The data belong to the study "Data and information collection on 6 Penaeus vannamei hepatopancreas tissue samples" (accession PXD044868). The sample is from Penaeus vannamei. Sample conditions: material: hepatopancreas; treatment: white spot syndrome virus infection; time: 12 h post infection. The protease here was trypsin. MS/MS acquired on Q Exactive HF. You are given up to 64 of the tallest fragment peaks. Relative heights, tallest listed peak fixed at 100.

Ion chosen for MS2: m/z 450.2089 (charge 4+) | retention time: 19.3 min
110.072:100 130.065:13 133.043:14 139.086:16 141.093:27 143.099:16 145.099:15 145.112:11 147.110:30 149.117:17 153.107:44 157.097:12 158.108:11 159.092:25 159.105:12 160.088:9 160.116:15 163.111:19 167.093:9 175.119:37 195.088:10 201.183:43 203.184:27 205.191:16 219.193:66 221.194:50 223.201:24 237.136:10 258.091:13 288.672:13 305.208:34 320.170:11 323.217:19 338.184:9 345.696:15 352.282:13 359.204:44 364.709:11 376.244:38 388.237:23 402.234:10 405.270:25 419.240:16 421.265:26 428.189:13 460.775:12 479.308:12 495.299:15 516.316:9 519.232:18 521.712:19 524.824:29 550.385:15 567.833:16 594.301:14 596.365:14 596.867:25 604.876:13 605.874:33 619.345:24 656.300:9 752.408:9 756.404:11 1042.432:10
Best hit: (+304.21)-AWGHPC(+57.02)EHC(+57.02)PSR [high]
Mods: an iTRAQ 8-plex tag on the N-terminus, carbamidomethylation on C6 and carbamidomethylation on C9; Precursor error: -4.3 ppm; Bond coverage: 7 of 11; Observed mass: 1796.806 Da; Order taken from the database: W2-G3, P5-E7, P10-S11
Peak labels:
175.119  y1
359.204  y3
519.232  y4
656.300  y5
1042.432  y8
521.712  y8 2+
376.244  b1
619.345  b3
756.404  b4
110.072  H immonium
133.043  C(cam) immonium
159.092  W immonium